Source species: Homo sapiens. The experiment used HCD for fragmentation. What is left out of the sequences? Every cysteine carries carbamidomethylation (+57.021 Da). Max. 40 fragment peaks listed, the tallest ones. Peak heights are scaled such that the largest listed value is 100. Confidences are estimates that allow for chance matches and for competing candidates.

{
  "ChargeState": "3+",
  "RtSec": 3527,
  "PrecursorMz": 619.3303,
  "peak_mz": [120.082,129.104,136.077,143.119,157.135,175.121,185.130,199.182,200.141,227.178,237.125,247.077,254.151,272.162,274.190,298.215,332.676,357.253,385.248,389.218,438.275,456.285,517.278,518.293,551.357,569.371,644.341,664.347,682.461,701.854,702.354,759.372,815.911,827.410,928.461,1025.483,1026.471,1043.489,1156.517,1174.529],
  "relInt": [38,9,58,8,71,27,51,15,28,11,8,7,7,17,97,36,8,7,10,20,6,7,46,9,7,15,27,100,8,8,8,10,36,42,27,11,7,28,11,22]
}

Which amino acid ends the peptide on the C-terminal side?
Arginine, R.

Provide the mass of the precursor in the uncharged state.
1854.969 Da, calculated as (m/z − 1.00728) × 3.

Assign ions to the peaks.
y1 175.121
y2 274.190
y3 389.218
y4 517.278
y5 664.347
y5^2 332.676
y6 827.410
y7 928.461
y8 1043.489
y9 1174.529
b2 185.130
b3 298.215
b6 569.371
b7 682.461
y8-H2O 1025.483
y8-NH3 1026.471
y9-H2O 1156.517
b6-H2O 551.357
a2 157.135
IL-CO internal 199.182
IL internal 227.178
MD internal 247.077
LTG-H2O internal 254.151
LTG internal 272.162
LLTG internal 385.248
immonium F 120.082
immonium Y 136.077

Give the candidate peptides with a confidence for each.
AILLTGIMDTYFQDVR, probability 0.99

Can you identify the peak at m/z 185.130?
m/z 185.130 corresponds to b2, i.e. the first 2 residues (AI), charge 1+.

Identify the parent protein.
Disintegrin and metalloproteinase domain-containing protein 30 (ADAM30, Q9UKF2), residues 230 to 245.

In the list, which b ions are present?
b2, b3, b6 and b7.